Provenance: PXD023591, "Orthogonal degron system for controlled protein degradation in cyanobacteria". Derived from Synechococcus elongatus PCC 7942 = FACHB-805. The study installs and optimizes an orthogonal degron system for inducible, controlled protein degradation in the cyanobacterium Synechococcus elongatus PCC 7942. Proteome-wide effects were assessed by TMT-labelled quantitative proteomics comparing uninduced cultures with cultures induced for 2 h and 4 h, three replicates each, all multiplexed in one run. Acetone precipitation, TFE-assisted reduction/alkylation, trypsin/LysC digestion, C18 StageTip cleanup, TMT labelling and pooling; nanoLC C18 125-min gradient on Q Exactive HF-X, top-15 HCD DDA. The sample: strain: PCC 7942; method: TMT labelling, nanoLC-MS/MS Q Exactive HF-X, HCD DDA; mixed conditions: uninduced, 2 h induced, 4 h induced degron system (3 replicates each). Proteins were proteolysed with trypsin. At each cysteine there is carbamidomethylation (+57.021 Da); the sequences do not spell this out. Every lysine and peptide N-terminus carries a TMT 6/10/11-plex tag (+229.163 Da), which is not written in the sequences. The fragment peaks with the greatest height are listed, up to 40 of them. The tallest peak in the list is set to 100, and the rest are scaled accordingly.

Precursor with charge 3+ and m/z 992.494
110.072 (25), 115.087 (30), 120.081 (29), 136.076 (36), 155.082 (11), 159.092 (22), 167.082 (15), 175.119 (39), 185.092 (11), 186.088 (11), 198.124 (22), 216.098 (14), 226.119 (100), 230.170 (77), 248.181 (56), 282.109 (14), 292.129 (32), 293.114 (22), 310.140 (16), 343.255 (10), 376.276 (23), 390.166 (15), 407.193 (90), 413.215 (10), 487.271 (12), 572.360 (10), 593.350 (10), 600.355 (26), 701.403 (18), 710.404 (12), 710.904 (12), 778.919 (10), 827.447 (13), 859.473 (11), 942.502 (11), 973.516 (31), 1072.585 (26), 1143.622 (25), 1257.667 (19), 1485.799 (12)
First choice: EAGITGTNVAGGINAWSQDVDPSVPQY (prob. 0.90)
Molecular formula: C127[13C]4H200N33[15N]O45 | Observed mass: 2974.460 Da
Fragment assignments:
110.072 25 n/a
115.087 30 n/a
120.081 29 n/a
136.076 36 imm(Y)
155.082 11 n/a
159.092 22 imm(W)
167.082 15 n/a
175.119 39 n/a
185.092 11 n/a
186.088 11 int. AGG
198.124 22 n/a
216.098 14 n/a
226.119 100 n/a
230.170 77 tag ion
248.181 56 n/a
282.109 14 n/a
292.129 32 y2-H2O
293.114 22 y2-NH3
310.140 16 y2
343.255 10 n/a
376.276 23 n/a
390.166 15 y3-NH3
407.193 90 y3
413.215 10 n/a
487.271 12 b3
572.360 10 a4
593.350 10 n/a
600.355 26 b4
701.403 18 b5
710.404 12 n/a
710.904 12 n/a
778.919 10 n/a
827.447 13 n/a
859.473 11 b7
942.502 11 n/a
973.516 31 b8
1072.585 26 b9
1143.622 25 b10
1257.667 19 b12
1485.799 12 n/a